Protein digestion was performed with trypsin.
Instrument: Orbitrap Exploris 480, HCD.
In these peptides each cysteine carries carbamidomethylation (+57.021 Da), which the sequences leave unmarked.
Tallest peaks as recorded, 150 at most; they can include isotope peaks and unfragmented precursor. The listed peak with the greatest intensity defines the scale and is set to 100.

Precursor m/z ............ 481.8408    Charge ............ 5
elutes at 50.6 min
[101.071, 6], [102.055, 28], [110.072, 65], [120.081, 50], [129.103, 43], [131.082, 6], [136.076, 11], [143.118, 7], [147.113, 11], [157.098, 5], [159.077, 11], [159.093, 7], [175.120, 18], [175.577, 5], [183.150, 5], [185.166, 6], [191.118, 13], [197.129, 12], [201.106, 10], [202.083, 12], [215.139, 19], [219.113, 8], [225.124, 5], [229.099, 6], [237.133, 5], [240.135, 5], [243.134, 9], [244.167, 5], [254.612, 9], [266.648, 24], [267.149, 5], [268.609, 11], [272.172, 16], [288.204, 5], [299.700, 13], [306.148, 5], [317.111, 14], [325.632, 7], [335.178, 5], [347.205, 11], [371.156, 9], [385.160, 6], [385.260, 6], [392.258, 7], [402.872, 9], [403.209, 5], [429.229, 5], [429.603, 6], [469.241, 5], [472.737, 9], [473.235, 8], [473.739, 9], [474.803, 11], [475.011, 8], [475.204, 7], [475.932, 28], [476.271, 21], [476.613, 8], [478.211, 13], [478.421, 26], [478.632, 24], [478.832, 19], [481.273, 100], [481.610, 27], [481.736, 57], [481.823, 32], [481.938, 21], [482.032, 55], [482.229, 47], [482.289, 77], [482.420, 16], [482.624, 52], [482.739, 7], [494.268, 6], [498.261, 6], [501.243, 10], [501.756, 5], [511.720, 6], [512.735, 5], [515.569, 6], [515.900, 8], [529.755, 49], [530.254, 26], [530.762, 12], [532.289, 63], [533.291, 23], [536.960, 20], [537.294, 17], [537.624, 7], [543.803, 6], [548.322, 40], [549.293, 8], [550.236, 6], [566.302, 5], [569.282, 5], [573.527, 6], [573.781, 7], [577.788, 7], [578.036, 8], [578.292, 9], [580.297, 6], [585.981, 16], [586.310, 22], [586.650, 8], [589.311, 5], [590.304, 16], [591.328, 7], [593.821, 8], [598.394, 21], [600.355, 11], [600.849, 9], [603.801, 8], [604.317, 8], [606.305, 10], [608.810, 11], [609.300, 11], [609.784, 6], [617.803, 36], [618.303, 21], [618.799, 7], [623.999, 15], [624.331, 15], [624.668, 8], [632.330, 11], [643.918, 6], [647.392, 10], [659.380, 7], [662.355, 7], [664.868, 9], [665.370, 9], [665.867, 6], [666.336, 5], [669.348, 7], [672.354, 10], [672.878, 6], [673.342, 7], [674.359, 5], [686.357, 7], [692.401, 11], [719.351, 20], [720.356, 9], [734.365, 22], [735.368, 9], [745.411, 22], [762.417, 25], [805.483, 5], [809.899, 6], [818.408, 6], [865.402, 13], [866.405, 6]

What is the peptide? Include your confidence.
PDHGENFARPILGGSSTHPYPR - 99%

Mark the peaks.
110.072 [imm H] | 532.289 [y4] | 120.081 [imm F] | 529.755 [y10++] | 617.803 [b11++] | 102.055 [imm E] | 530.254 [y10++ isotope] | 266.648 [y4++] | 533.291 [y4 isotope] | 586.310 [y16+++ isotope] | 618.303 [b11++ isotope] | 536.960 [y15+++] | 175.120 [y1] | 537.294 [y15+++ isotope] | 272.172 [y2] | 585.981 [y16+++] | 624.331 [y17+++ isotope] | 623.999 [y17+++] | 202.083 [int. GGS] | 136.076 [imm Y] | 268.609 [b5++] | 501.243 [y9++] | 472.737 [y8++] | 578.292 [y11-NH3++ isotope] | 586.650 [y16+++ 2nd isotope] | 624.668 [y17+++ 2nd isotope] | 473.235 [y8++ isotope] | 577.788 [y11-NH3++] | 618.799 [b11++ 2nd isotope] | 537.624 [y15+++ 2nd isotope] | 325.632 [b6++] | 669.348 [y5] | 818.408 [b16++] | 512.735 [b9++] | 267.149 [y4++ isotope] | 175.577 [b3++] | 335.178 [y5++]

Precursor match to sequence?
Theoretical m/z = 481.8407, thus error = +0.2 ppm.

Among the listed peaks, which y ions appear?
y1, y2, y4, y5, y8, y9, y10, y15, y16 and y17.

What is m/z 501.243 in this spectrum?
m/z 501.243: y9++, the last 9 residues (GSSTHPYPR), charge 2+.

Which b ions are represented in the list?
b3, b5, b6, b9, b11 and b16.